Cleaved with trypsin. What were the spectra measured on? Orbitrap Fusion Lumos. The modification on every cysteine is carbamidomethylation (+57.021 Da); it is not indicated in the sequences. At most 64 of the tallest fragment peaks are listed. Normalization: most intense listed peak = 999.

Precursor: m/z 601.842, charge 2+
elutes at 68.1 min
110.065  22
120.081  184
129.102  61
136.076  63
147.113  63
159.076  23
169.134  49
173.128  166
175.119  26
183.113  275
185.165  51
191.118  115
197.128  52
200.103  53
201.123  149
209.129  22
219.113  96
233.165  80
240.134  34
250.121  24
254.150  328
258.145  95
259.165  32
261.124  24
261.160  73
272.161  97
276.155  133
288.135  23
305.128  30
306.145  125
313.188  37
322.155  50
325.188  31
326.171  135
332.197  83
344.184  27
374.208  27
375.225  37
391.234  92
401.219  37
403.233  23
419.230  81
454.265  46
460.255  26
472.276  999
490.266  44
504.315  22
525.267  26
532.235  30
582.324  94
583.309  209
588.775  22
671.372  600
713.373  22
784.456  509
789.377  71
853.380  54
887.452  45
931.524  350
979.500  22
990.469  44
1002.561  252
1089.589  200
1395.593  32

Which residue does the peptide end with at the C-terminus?
That is lysine (K).

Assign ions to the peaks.
147.113 -> y1 +K, 276.155 -> y2 +E, 375.225 -> y3 +V, 472.276 -> y4 +P, 671.372 -> y6 +AQ, 784.456 -> y7 +L, 931.524 -> y8 +F, 1002.561 -> y9 +A, 1089.589 -> y10 +S, 201.123 -> b2 +LS, 272.161 -> b3 +A, 419.230 -> b4 +F, 129.102 -> y1-H2O, 258.145 -> y2-H2O, 454.265 -> y4-H2O, 582.324 -> y5-H2O, 583.309 -> y5-NH3, 183.113 -> b2-H2O, 254.150 -> b3-H2O, 401.219 -> b4-H2O, 173.128 -> a2, 391.234 -> a4, 159.076 -> int. SA, 169.134 -> int. PV-CO, 191.118 -> int. AF-CO, 197.128 -> int. PV, 200.103 -> int. AQ, 219.113 -> int. AF, 233.165 -> int. FL-CO, 261.160 -> int. FL, 288.135 -> int. SAF-H2O, 306.145 -> int. SAF, 313.188 -> int. LAQ, 325.188 -> int. QPV, 326.171 -> int. PVE, 332.197 -> int. AFL, 403.233 -> int. AFLA, 460.255 -> int. FLAQ, 120.081 -> immonium F

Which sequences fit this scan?
  LSAFLAQPVEK	99%

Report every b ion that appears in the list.
b2, b3 and b4.